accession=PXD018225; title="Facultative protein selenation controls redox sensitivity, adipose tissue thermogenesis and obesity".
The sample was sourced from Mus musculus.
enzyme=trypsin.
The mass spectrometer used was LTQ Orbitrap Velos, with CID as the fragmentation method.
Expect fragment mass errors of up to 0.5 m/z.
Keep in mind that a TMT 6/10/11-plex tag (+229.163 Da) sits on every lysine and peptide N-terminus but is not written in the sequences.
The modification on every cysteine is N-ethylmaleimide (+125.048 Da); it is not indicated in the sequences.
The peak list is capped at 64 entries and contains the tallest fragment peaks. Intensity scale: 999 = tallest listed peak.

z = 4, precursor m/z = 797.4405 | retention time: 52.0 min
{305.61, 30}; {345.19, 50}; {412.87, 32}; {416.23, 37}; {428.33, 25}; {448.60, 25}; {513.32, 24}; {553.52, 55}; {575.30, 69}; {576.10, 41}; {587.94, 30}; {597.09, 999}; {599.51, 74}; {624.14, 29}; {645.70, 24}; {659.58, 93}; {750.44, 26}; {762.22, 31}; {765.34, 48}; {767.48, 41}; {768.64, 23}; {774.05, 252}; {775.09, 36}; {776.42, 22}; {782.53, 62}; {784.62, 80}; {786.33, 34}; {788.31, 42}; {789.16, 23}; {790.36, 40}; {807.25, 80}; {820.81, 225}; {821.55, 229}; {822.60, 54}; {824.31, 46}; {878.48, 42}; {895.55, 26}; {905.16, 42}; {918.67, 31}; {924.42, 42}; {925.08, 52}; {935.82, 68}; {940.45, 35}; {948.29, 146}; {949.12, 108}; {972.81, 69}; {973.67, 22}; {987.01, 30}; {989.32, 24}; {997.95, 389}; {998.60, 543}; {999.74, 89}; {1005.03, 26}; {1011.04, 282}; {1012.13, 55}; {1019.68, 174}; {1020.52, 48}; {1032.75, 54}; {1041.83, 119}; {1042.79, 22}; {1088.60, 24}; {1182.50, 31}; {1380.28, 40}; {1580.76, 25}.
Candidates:
* DAPPLQAARPAPPEPAADSPLAGPLERPR, probability 0.99
Monoisotopic mass: 3185.7148 Da; Explained intensity: 51%; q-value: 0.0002; Protein: InaF motif containing 2 (Inafm2, A0A1L1STD6); Residues: 108-136; Protein's organism: Mus musculus; Measured neutral mass: 3185.733 Da
Fragment ions:
{305.61, 30} (unassigned); {345.19, 50} (b1); {412.87, 32} (y7²⁺); {416.23, 37} (b2); {428.33, 25} (y3); {448.60, 25} (unassigned); {513.32, 24} (b3); {553.52, 55} (unassigned); {575.30, 69} (b9²⁺); {576.10, 41} (unassigned); {587.94, 30} (unassigned); {597.09, 999} (y11²⁺); {599.51, 74} (unassigned); {624.14, 29} (unassigned); {645.70, 24} (unassigned); {659.58, 93} (b11²⁺); {750.44, 26} (unassigned); {762.22, 31} (unassigned); {765.34, 48} (unassigned); {767.48, 41} (y6); {768.64, 23} (y6 iso1); {774.05, 252} (y15²⁺); {775.09, 36} (unassigned); {776.42, 22} (unassigned); {782.53, 62} (unassigned); {784.62, 80} (unassigned); {786.33, 34} (unassigned); {788.31, 42} (unassigned); {789.16, 23} (unassigned); {790.36, 40} (unassigned); {807.25, 80} (y7-NH3); {820.81, 225} (b14²⁺); {821.55, 229} (unassigned); {822.60, 54} (unassigned); {824.31, 46} (unassigned); {878.48, 42} (unassigned); {895.55, 26} (y8); {905.16, 42} (b16²⁺); {918.67, 31} (unassigned); {924.42, 42} (unassigned); {925.08, 52} (unassigned); {935.82, 68} (unassigned); {940.45, 35} (b17²⁺); {948.29, 146} (y28³⁺); {949.12, 108} (unassigned); {972.81, 69} (unassigned); {973.67, 22} (unassigned); {987.01, 30} (unassigned); {989.32, 24} (unassigned); {997.95, 389} (b18²⁺); {998.60, 543} (unassigned); {999.74, 89} (unassigned); {1005.03, 26} (unassigned); {1011.04, 282} (unassigned); {1012.13, 55} (unassigned); {1019.68, 174} (y20²⁺); {1020.52, 48} (unassigned); {1032.75, 54} (unassigned); {1041.83, 119} (b19²⁺); {1042.79, 22} (unassigned); {1088.60, 24} (unassigned); {1182.50, 31} (unassigned); {1380.28, 40} (b26²⁺); {1580.76, 25} (unassigned).